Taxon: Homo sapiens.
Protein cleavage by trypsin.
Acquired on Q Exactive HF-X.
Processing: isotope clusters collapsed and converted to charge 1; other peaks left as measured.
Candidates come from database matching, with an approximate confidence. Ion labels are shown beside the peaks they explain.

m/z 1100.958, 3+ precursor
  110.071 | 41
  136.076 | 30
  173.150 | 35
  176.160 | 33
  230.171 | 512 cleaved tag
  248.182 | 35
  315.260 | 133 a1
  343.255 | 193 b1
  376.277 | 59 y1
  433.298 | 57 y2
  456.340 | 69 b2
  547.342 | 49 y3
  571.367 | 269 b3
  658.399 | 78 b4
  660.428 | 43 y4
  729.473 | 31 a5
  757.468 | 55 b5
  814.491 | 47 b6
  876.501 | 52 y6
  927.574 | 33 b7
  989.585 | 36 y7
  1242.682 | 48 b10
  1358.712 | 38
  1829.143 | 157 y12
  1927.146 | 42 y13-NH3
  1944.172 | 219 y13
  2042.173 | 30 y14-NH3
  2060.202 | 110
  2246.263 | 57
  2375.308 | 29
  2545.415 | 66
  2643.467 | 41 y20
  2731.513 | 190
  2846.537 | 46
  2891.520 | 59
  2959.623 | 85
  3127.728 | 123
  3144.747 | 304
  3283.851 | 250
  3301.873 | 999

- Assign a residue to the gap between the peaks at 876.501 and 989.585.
  Between the peaks lies a gap of 113.084, matching leucine or isoleucine (L/I), for which the residue mass is 113.084.

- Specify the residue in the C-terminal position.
  Lysine, written K.

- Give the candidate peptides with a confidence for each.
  {"(tmt)-ILDSVGIEADDDRLNK(tmt)VISELNGK(tmt)": 0.99}